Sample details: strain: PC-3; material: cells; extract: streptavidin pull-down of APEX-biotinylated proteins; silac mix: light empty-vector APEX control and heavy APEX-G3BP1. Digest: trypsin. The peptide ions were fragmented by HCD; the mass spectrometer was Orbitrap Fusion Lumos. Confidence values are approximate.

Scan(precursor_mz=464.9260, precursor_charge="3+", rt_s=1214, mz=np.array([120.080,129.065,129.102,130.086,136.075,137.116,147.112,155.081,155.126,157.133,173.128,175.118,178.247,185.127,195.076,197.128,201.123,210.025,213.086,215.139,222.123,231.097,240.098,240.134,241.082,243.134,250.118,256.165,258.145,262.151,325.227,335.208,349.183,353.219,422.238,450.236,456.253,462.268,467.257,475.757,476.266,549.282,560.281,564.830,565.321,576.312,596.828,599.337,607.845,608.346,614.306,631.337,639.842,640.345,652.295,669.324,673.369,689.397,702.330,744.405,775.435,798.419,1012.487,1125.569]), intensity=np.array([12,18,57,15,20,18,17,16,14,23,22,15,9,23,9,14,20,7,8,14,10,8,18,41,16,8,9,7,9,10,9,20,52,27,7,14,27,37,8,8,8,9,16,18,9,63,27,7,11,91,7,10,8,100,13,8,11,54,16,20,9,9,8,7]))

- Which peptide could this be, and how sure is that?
  1. ISVR[+10.0083]EPM[+15.9949]QTGIK[+8.0142] (98%)

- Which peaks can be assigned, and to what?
  y1-H2O+ 137.12, y1+ 155.13, a2+ 173.13, b2+ 201.12, y3+ 325.23, y10-CH4SO++ 564.83, y10++ 596.83, y11-CH4SO++ 608.35, y11-H2O++ 631.34, y11++ 640.35, b7-CH4SO+ 775.44, y7+ 798.42, b10+ 1125.57

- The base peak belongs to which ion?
  The peak at m/z 640.345 comes from y11++, that is, the last 11 residues (SVREPMQTGIK), charge 2+.

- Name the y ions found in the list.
  y1, y3, y7, y10 and y11.

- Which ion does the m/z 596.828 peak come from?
  m/z 596.828, ion y10++, the last 10 residues (VREPMQTGIK), charge 2+.